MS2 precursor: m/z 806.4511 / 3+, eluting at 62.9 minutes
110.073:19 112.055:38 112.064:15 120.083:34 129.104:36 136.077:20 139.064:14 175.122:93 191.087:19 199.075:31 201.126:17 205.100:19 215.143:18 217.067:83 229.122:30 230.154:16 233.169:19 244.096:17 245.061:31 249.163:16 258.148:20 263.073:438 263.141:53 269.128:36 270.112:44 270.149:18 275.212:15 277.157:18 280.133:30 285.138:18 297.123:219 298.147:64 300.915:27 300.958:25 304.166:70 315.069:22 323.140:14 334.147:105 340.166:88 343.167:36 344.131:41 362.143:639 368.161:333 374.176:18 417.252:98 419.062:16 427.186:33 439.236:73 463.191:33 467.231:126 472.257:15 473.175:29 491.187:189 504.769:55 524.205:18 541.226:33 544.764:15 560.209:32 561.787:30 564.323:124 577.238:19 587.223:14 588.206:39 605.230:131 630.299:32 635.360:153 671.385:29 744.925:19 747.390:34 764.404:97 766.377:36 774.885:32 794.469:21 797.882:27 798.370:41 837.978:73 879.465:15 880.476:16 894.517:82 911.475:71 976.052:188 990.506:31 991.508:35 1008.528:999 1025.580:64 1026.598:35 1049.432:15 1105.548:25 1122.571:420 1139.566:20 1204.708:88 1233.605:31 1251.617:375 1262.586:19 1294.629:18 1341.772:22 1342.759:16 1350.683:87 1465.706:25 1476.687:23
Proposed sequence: [Gln->pyro-Glu]-QGAGAVYLSVFHPDVVSFLATKK
ID confidence: 90%
Modifications: cyclisation to pyroglutamate on the N-terminus
Formula: C114H173N27O31
Calculated monoisotopic mass: 2416.2791 Da
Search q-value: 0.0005
Measured neutral mass: 2416.331 Da
Marked peaks:
110.073	imm. H
120.083	imm. F
129.104	y1-18
136.077	imm. Y
269.128	a4
275.212	y2
297.123	b4
340.166	a5
368.161	b5
439.236	a6
467.231	b6
630.299	b7
671.385	y12^2
744.925	y13^2
837.978	y15^2
894.517	y16^2
911.475	b10-18
976.052	y17^2
1025.580	y18^2
1204.708	y11
1341.772	y12
Probably mixed in: M[Oxidation]DVENPFEAFLER [z=2] - y1 175.122, b2 263.073, y2 304.166, b3 362.143, y3 417.252, b4 491.187, y4 564.323, b5 605.230, y5 635.360, y6 764.404, y8 1008.528, b9 1049.432, y9 1122.571, y10 1251.617, y11 1350.683, y12 1465.706

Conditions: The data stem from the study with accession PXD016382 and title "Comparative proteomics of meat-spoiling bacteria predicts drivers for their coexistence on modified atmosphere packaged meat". Protease: trypsin. The spectra come from Q Exactive HF-X, and fragmentation was by HCD.